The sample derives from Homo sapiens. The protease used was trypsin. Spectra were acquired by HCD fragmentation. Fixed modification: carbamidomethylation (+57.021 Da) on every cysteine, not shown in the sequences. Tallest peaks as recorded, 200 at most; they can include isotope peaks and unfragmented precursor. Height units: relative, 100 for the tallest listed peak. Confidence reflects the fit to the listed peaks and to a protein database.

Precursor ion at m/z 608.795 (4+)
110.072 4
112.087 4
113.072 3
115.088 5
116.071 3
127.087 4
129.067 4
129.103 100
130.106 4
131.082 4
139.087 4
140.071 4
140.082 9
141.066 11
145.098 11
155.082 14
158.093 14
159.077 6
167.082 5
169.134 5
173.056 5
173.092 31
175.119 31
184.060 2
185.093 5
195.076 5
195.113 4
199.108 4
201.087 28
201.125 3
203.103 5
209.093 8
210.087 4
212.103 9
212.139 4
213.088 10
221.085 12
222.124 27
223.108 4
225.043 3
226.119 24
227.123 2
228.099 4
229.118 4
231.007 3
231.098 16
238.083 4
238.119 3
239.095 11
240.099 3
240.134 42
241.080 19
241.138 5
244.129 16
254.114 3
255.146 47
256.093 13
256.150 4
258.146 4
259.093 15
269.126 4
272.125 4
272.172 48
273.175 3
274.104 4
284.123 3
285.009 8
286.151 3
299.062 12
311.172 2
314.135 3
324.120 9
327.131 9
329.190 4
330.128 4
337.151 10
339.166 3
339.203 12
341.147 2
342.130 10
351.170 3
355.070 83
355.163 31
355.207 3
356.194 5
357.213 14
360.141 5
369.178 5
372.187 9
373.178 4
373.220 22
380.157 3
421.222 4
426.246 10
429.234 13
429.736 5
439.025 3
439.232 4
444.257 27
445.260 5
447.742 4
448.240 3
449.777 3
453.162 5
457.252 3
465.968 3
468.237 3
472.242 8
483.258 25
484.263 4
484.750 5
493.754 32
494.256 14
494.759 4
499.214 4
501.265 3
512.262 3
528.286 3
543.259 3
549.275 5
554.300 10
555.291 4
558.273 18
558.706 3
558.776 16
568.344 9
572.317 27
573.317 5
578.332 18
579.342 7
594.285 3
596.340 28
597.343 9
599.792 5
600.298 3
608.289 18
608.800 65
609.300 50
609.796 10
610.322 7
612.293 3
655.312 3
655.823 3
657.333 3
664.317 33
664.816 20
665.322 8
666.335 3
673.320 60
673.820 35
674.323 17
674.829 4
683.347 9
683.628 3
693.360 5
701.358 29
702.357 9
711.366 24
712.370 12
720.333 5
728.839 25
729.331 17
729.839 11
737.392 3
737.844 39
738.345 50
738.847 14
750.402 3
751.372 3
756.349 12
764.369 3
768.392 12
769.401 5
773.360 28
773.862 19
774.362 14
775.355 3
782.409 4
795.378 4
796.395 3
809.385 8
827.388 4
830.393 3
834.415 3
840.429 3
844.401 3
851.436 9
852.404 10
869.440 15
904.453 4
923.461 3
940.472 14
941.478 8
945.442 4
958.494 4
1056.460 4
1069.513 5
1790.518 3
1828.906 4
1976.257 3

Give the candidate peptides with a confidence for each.
EKDKIDGTAEETEEREQATPR [secure]

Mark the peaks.
175.119 → y1
272.172 → y2
373.220 → y3
444.257 → y4
572.317 → y5
701.358 → y6
429.234 → y7 2+
493.754 → y8 2+
558.273 → y9 2+
673.320 → y11 2+
737.844 → y12 2+
773.360 → y13 2+
852.404 → y15 2+
258.146 → b2
501.265 → b4
958.494 → b9
158.093 → y1-NH3
255.146 → y2-NH3
355.207 → y3-H2O
356.194 → y3-NH3
426.246 → y4-H2O
554.300 → y5-H2O
555.291 → y5-NH3
683.347 → y6-H2O
840.429 → y7-NH3
484.750 → y8-H2O 2+
549.275 → y9-H2O 2+
664.317 → y11-H2O 2+
728.839 → y12-H2O 2+
729.331 → y12-NH3 2+
240.134 → b2-H2O
355.163 → b3-H2O
483.258 → b4-H2O
596.340 → b5-H2O
711.366 → b6-H2O
768.392 → b7-H2O
869.440 → b8-H2O
940.472 → b9-H2O
1069.513 → b10-H2O
131.082 → int. GT-CO
141.066 → int. GT-H2O
145.098 → int. TA-CO
155.082 → int. TA-H2O
159.077 → int. GT
173.056 → int. DG
173.092 → int. TA
199.108 → int. TP
201.087 → int. AE
201.125 → int. ID-CO
203.103 → int. ET-CO
213.088 → int. ET-H2O
229.118 → int. ID
231.098 → int. ET
241.080 → int. EE-H2O
244.129 → int. KD
256.093 → int. DGT-H2O
259.093 → int. EE
274.104 → int. DGT
286.151 → int. ER
330.128 → int. AEE
342.130 → int. EET-H2O
357.213 → int. DKI
360.141 → int. EET
472.242 → int. DKID
112.087 → Imm-R-NH3
241.138 → b2-H2O isotope
256.150 → y2-NH3 isotope
273.175 → y2 isotope
429.736 → y7 2+ isotope
445.260 → y4 isotope
484.263 → b4-H2O isotope
494.256 → y8 2+ isotope
494.759 → y8 2+ 2nd isotope
558.776 → y9 2+ isotope
573.317 → y5 isotope
597.343 → b5-H2O isotope
664.816 → y11-H2O 2+ isotope
665.322 → y11-H2O 2+ 2nd isotope
673.820 → y11 2+ isotope
674.323 → y11 2+ 2nd isotope
674.829 → y11 2+ 3rd isotope
702.357 → y6 isotope
712.370 → b6-H2O isotope
729.839 → y12-NH3 2+ isotope
738.345 → y12 2+ isotope
738.847 → y12 2+ 2nd isotope
769.401 → b7-H2O isotope
773.862 → y13 2+ isotope
774.362 → y13 2+ 2nd isotope
941.478 → b9-H2O isotope

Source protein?
Nuclear receptor corepressor 1 (NCOR1, O75376), residues 550 to 570.